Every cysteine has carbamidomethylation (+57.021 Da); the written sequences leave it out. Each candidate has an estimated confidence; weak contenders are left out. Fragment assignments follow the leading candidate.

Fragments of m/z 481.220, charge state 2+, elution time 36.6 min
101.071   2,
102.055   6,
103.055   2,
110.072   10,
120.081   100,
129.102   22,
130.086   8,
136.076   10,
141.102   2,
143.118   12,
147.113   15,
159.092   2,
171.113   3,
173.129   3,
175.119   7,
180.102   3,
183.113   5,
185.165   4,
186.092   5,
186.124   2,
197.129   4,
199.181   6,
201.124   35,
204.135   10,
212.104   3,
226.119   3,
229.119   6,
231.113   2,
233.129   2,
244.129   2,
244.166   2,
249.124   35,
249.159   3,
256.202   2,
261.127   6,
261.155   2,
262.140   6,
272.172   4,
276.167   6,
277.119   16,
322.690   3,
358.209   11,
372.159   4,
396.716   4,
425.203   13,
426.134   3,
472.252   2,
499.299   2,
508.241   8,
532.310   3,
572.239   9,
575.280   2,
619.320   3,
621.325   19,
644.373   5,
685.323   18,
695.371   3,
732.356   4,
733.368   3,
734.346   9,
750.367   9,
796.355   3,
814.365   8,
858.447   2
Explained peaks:
  120.08 Imm-F
  249.12 a(2)
  129.10 y(1)-H2O
  621.33 y(5)-CH4SO
  685.32 y(5)
  277.12 b(2)
  147.11 y(1)
  425.20 y(3)
  136.08 Imm-Y
  750.37 y(6)-CH4SO
  572.24 y(4)
  814.37 y(6)
  130.09 y(1)-NH3
  508.24 y(4)-CH4SO
  262.14 y(2)
  261.13 int. IM(ox)
  102.06 Imm-E
  426.13 int. M(ox)YD
  796.36 y(6)-H2O
  244.13 y(2)-H2O
Best hit: FEIM(ox)YDK - almost certain
Calculated mass: 960.4263 Da; Backbone bonds with an ion: 6 of 6

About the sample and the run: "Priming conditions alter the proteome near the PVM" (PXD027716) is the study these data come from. The sample was taken from Mus musculus. Methanol-fixed infected cells (2 h post-infection) stained for GBP2 and T. gondii; AutoSTOMP 2-photon photo-biotinylation of target regions; urea/SDS lysis, streptavidin bead enrichment, SDS elution, trypsin digestion; label-free LC-MS/MS on Q Exactive HF. The sample: strain: T. gondii ME49 expressing GFP and luciferase; material: bone marrow-derived dendritic cells; treatment: Toxoplasma gondii infection; time: 2 h post-infection. Digestion of the proteins employed trypsin. Instrument = Q Exactive HF; fragmentation = HCD.